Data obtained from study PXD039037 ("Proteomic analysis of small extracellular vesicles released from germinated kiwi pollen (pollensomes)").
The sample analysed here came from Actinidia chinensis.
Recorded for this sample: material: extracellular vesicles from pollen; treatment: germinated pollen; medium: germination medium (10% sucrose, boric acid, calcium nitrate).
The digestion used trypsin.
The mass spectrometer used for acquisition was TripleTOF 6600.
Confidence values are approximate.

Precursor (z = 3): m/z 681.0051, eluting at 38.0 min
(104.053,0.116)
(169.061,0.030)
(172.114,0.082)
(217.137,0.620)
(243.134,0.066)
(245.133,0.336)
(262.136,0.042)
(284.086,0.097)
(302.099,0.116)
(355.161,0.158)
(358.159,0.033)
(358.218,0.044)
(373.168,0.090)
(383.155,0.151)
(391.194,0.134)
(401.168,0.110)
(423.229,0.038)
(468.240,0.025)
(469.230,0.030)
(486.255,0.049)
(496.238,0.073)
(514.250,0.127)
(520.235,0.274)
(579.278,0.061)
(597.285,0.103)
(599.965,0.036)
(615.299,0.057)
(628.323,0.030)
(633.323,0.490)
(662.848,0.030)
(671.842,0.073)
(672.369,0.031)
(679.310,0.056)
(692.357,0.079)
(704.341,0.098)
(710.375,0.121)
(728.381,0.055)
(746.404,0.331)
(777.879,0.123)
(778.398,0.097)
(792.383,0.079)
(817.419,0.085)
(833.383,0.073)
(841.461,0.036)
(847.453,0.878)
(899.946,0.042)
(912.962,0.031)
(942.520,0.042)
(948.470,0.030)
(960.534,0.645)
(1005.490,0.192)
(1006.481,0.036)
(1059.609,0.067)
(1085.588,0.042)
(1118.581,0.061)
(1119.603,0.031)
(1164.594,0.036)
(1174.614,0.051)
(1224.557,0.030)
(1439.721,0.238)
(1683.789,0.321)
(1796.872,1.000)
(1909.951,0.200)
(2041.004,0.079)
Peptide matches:
  MLLEDPSHLGMIALEEDK [near certain]
Molecular formula: C88H145N21O30S2; Theoretical neutral mass: 2039.9908 Da; Error: +1.3 ppm; Matched intensity: 48%; Backbone bonds with an ion: 14 of 17; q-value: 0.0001; Organism: Actinidia chinensis; Measured neutral mass: 2039.993 Da; Residues whose order the peaks leave open: A13-L14, D17-K18
What each peak is:
(104.053,0.116) = imm. M
(169.061,0.030) = n/a
(172.114,0.082) = n/a
(217.137,0.620) = a2
(243.134,0.066) = internal LE
(245.133,0.336) = b2
(262.136,0.042) = y2
(284.086,0.097) = n/a
(302.099,0.116) = n/a
(355.161,0.158) = n/a
(358.159,0.033) = internal LED
(358.218,0.044) = b3
(373.168,0.090) = y3-H2O
(383.155,0.151) = n/a
(391.194,0.134) = n/a
(401.168,0.110) = n/a
(423.229,0.038) = n/a
(468.240,0.025) = n/a
(469.230,0.030) = n/a
(486.255,0.049) = n/a
(496.238,0.073) = n/a
(514.250,0.127) = n/a
(520.235,0.274) = y4
(579.278,0.061) = n/a
(597.285,0.103) = n/a
(599.965,0.036) = n/a
(615.299,0.057) = y5-H2O
(628.323,0.030) = y11 2+
(633.323,0.490) = n/a
(662.848,0.030) = n/a
(671.842,0.073) = y12 2+
(672.369,0.031) = n/a
(679.310,0.056) = n/a
(692.357,0.079) = n/a
(704.341,0.098) = y6
(710.375,0.121) = n/a
(728.381,0.055) = n/a
(746.404,0.331) = n/a
(777.879,0.123) = y14 2+
(778.398,0.097) = n/a
(792.383,0.079) = n/a
(817.419,0.085) = y7
(833.383,0.073) = y15-H2O 2+
(841.461,0.036) = n/a
(847.453,0.878) = n/a
(899.946,0.042) = n/a
(912.962,0.031) = n/a
(942.520,0.042) = n/a
(948.470,0.030) = y8
(960.534,0.645) = n/a
(1005.490,0.192) = y9
(1006.481,0.036) = n/a
(1059.609,0.067) = n/a
(1085.588,0.042) = n/a
(1118.581,0.061) = y10
(1119.603,0.031) = n/a
(1164.594,0.036) = n/a
(1174.614,0.051) = n/a
(1224.557,0.030) = b11
(1439.721,0.238) = y13
(1683.789,0.321) = y15
(1796.872,1.000) = y16
(1909.951,0.200) = y17
(2041.004,0.079) = parent